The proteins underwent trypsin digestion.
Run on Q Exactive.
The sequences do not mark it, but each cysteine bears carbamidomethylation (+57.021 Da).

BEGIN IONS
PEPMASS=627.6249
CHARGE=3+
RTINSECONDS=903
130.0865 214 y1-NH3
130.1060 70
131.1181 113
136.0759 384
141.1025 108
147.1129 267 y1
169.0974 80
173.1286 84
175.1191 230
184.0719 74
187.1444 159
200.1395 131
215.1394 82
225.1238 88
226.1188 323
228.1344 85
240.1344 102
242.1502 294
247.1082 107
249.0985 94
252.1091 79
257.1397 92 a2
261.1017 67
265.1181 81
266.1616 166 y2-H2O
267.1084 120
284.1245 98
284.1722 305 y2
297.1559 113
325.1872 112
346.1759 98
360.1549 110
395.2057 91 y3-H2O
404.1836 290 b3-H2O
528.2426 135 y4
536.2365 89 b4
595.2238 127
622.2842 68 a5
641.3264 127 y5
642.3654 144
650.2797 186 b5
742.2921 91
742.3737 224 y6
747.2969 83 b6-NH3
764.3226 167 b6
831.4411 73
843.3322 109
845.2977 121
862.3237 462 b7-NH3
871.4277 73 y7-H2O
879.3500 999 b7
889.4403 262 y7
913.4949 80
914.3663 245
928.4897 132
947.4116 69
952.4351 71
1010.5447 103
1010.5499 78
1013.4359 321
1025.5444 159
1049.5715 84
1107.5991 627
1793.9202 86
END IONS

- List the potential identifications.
    HFHNNNDIFTLDEHK | 99%